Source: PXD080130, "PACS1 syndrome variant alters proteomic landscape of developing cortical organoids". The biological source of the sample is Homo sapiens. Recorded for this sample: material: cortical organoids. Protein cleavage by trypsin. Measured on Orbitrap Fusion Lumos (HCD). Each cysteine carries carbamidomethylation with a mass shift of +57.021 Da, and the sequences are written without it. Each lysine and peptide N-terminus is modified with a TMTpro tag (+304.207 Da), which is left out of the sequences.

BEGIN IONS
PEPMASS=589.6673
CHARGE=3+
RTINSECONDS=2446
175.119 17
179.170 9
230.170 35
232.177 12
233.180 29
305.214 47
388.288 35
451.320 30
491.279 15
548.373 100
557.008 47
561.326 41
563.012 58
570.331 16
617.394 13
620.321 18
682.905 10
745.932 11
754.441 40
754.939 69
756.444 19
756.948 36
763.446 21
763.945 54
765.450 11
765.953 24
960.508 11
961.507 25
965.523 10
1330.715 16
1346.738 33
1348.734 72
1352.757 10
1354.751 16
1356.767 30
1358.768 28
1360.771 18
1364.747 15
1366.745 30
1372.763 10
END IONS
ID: GEEKS[+79.9663]PK
Confidence: 0.99
Mods: phosphorylation on S5
Intensity explained: 27%
Taxon: Homo sapiens
Order taken from the database: G1-E2, K4-S5
Ions assigned: y(2) = 548.373 | cleaved tag = 305.214 | p-H3PO4^3 = 557.008 | b(5)-H3PO4^2 = 561.326 | y(1) = 451.320 | b(3) = 620.321 | b(2) = 491.279 | y(3)-H3PO4 = 617.394